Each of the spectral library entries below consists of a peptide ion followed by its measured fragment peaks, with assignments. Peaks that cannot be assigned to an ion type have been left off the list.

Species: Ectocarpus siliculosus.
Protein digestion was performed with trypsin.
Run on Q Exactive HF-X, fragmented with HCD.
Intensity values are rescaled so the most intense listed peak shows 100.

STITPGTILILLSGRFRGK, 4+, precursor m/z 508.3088
{155.081, 5.4%} [internal PG]; {161.092, 13.7%} [a(2)]; {171.077, 2.7%} [b(2)-H2O]; {171.112, 4.6%} [internal TP-CO]; {187.144, 15.1%} [internal TI-CO]; {189.087, 15.6%} [b(2)]; {197.128, 2.2%} [internal TI-H2O]; {199.108, 2.0%} [internal TP];
{199.181, 21.0%} [internal IL-CO]; {215.139, 12.8%} [internal TI]; {227.175, 10.0%} [internal IL]; {238.118, 11.0%} [internal TPG-H2O]; {256.129, 9.3%} [internal TPG]; {284.160, 7.6%} [b(3)-H2O]; {302.171, 3.0%} [b(3)]; {340.260, 2.9%} [internal ILI];
{357.177, 2.0%} [internal TPGT]; {385.208, 3.7%} [b(4)-H2O]; {403.219, 14.8%} [b(4)]; {404.231, 6.4%} [y(7)++]; {452.256, 5.6%} [y(8)-NH3++]; {460.774, 24.7%} [y(8)++]; {482.296, 3.3%} [internal PGTIL]; {517.317, 71.1%} [y(9)++];
{539.282, 3.3%} [b(6)-H2O]; {543.339, 14.9%} [y(15)+++]; {557.294, 3.2%} [b(6)]; {564.852, 2.0%} [y(10)-H2O++]; {565.347, 8.2%} [y(10)-NH3++]; {573.858, 96.3%} [y(10)++]; {621.395, 2.5%} [y(11)-H2O++]; {630.400, 100.0%} [y(11)++];
{640.326, 11.8%} [b(7)-H2O]; {658.342, 9.8%} [b(7)]; {686.940, 18.1%} [y(12)++]; {737.467, 8.0%} [y(13)++]; {753.411, 6.7%} [b(8)-H2O]; {756.971, 5.1%} [y(14)-H2O++]; {765.976, 20.2%} [y(14)++]; {771.428, 5.0%} [b(8)];
{790.433, 8.1%} [y(7)-NH3]; {805.500, 11.3%} [y(15)-H2O++]; {814.505, 24.2%} [y(15)++]; {866.499, 2.0%} [b(9)-H2O]; {903.518, 6.6%} [y(8)-NH3]; {1016.597, 3.4%} [y(9)-NH3]
P(correct): 99%